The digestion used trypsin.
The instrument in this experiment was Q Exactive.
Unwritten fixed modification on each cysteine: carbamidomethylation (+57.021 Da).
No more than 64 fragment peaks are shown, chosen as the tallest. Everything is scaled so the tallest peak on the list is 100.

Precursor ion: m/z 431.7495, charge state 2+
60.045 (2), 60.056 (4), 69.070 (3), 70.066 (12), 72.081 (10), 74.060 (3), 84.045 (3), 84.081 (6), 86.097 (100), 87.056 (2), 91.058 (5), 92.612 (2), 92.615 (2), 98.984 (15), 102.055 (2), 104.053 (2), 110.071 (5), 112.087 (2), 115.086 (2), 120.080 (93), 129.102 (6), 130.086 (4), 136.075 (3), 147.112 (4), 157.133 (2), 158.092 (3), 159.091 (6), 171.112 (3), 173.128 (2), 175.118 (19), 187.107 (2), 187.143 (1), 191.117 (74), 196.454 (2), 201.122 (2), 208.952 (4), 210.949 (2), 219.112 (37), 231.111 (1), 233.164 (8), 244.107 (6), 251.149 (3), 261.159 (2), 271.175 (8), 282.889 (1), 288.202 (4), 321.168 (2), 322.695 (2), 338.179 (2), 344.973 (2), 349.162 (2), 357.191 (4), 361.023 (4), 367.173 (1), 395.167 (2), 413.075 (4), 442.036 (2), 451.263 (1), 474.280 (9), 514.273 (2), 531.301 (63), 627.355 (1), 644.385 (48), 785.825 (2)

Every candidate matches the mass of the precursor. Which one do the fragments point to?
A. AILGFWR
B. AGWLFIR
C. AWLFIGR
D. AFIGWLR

AFIGWLR (D). Ion matches (b and y): 1 for A, 2 for B, 1 for C and 7 for D.

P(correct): 0.99
Interpreted peaks: 86.097 is imm. L/I, 112.087 is imm. R-NH3, 120.080 is imm. F, 158.092 is y1-NH3, 159.091 is imm. W, 171.112 is int. IG, 175.118 is y1, 191.117 is a2, 219.112 is b2, 233.164 is int. FI-CO, 244.107 is int. GW, 261.159 is int. FI, 271.175 is y2-NH3, 288.202 is y2, 322.695 is y5 2+, 357.191 is int. IGW, 474.280 is y3, 514.273 is y4-NH3, 531.301 is y4, 627.355 is y5-NH3, 644.385 is y5